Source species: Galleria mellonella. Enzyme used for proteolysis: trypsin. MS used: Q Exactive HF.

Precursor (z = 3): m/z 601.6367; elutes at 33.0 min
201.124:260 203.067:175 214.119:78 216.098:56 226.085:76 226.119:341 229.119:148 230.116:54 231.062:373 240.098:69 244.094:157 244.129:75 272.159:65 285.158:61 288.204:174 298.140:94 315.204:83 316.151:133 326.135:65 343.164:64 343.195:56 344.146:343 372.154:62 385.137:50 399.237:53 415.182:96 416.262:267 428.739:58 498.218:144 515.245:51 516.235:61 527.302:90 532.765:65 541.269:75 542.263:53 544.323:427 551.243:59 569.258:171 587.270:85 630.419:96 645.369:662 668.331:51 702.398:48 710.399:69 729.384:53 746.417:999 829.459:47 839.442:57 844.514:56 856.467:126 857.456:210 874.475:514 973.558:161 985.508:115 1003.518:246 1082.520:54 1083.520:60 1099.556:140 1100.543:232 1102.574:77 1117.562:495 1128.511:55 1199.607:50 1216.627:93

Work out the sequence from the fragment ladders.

The precursor, m/z 601.6367 with charge state 3+, has neutral mass 1801.888 Da.

With water plus a proton (19.018) as the starting point, the y ladder from the C-terminus reads:
y2 288.204: +269.186 = possibly L/I + R
y3 416.262: +128.058 = Q
y4 544.323: +128.061 = Q
y5 645.369: +101.046 = T
y6 746.417: +101.048 = T
y7 874.475: +128.058 = Q
y8 1003.518: +129.043 = E
y9 1117.562: +114.044 = N
y10 1216.627: +99.065 = V
Spacing between the final y ion and MH+: 586.27 = an unassigned stretch

b fragments, read from the N-terminus, starting with one proton (1.007):
b2 231.062: +230.055 = a mass that would fit D + D
b3 344.146: +113.084 = L/I
b4 415.182: +71.036 = A
b5 516.235: +101.053 = T
b6 587.270: +71.035 = A

These singly charged ions give only part of the sequence: {230.055}LATAVNEQTTQQ{269.186}. Each L may be isoleucine.

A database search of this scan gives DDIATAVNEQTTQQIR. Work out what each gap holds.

The gap of 230.055 is DD, calculated 230.054.
The gap of 269.186 is IR, calculated 269.185.
Calculated mass 1801.881 Da; observed 1801.888 Da.

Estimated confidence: high, 99%
Assignments: {"y2": 288.204, "y3": 416.262, "y4": 544.323, "y5": 645.369, "y6": 746.417, "y7": 874.475, "y8": 1003.518, "y9": 1117.562, "y10": 1216.627, "b2": 231.062, "b3": 344.146, "b4": 415.182, "b5": 516.235, "b6": 587.270, "y3-NH3": 399.237, "y6-NH3": 729.384, "y7-H2O": 856.467, "y7-NH3": 857.456, "y7-H2O++": 428.739, "y8-H2O": 985.508, "y9-H2O": 1099.556, "y9-NH3": 1100.543, "y10-NH3": 1199.607, "b3-H2O": 326.135, "b5-H2O": 498.218, "b6-H2O": 569.258, "b7-H2O": 668.331, "a2": 203.067, "a3": 316.151, "int. DI-CO": 201.124, "int. VN": 214.119, "int. NE-CO": 216.098, "int. ATA-H2O": 226.119, "int. DI": 229.119, "int. QT": 230.116, "int. NE": 244.094, "int. ATA": 244.129, "int. TAV": 272.159, "int. AVN": 285.158, "int. VNE": 343.164, "int. ATAV": 343.195, "int. NEQ": 372.154}